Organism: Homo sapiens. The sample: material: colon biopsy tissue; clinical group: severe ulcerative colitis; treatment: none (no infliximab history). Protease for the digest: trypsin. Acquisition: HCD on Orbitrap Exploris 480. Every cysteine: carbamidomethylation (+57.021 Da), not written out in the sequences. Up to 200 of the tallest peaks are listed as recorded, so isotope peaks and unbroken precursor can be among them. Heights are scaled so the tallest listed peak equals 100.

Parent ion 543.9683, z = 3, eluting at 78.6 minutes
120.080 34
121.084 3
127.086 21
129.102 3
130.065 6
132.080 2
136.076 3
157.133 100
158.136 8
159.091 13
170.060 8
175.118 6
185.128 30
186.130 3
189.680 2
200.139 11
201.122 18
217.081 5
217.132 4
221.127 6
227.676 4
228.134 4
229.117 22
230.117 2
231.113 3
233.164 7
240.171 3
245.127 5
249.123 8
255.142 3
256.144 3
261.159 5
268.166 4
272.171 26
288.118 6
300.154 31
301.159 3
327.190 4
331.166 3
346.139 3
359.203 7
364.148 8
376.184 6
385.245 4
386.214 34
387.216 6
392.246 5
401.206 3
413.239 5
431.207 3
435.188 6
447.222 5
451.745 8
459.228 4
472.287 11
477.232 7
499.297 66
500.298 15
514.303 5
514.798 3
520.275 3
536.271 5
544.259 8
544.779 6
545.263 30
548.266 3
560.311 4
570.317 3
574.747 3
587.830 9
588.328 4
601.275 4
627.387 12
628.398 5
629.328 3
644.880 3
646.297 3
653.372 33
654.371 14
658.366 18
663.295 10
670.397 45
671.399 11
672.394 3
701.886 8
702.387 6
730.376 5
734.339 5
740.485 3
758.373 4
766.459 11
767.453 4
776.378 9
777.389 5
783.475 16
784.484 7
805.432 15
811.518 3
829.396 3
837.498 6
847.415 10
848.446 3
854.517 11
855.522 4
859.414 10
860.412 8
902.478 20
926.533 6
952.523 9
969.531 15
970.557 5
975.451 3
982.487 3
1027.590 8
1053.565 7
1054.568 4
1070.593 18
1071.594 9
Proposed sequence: AIDLFTDAIK(+43.01)LNPR
Estimated confidence: high
Also possible: n/a
Modifications: carbamylation on K10; Molecular formula: C73H120N20O22; Calculated mass: 1628.8886 Da; Precursor mass error: -3.4 ppm; Intensity explained: 64%; Backbone bonds with an ion: 11 of 13
Ion assignments:
mz,ion
157.133,a2
499.297,y4
670.397,y5
386.214,y3
120.080,immonium F
653.372,y5-17
300.154,b3
185.128,b2
272.171,y2
229.117,internal ID
1070.593,y9
201.122,internal ID-28
783.475,y6
500.298,y4 isotope
654.371,y5-17 isotope
854.517,y7
766.459,y6-17
200.139,internal LN-28
671.399,y5 isotope
847.415,b8
952.523,y8-17
1071.594,y9 isotope
776.378,b7
364.148,internal FTD
158.136,a2 isotope
249.123,internal FT
233.164,internal LF-28
477.232,internal DLFT
784.484,y6 isotope
1053.565,y9-17
435.188,internal FTDA
376.184,internal DLF
221.127,internal FT-28
288.118,internal TDA
175.118,y1
837.498,y7-17
387.216,y3 isotope
413.239,b4
392.246,y6^2+
217.081,internal TD
261.159,internal LF
758.373,b7-18
385.245,a4
855.522,y7 isotope
1054.568,y9-17 isotope
327.190,y5-17^2+
228.134,internal LN
560.311,b5
231.113,internal FT-18
121.084,immonium F isotope
186.130,b2 isotope
255.142,y2-17
301.159,b3 isotope
346.139,internal FTD-18